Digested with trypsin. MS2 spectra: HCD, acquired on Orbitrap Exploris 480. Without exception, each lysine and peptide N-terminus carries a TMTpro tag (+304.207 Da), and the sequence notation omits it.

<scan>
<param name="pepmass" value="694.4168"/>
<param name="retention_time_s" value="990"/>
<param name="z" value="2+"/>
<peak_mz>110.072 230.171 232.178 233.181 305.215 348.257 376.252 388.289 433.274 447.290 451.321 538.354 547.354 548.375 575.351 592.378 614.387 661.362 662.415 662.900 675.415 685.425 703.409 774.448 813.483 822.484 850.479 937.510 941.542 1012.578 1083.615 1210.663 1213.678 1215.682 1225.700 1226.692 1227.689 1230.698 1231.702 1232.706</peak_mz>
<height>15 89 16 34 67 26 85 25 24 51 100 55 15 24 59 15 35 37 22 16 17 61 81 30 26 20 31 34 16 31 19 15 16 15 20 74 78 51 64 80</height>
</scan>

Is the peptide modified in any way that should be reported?
No, none.

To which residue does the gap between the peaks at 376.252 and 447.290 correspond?
The separation is 71.038, consistent with alanine (A) at residue mass 71.037.

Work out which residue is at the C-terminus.
Lysine, symbol K.

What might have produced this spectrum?
AAQQFSK
Confidence in the match: 99%

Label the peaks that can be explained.
intact tag 305.22
a1 348.26
b1 376.25
b2 447.29
y1 451.32
y2 538.35
a3 547.35
b3 575.35
a4 675.42
y3 685.43
b4 703.41
y4 813.48
a5 822.48
b5 850.48
b6 937.51
y5 941.54
y6 1012.58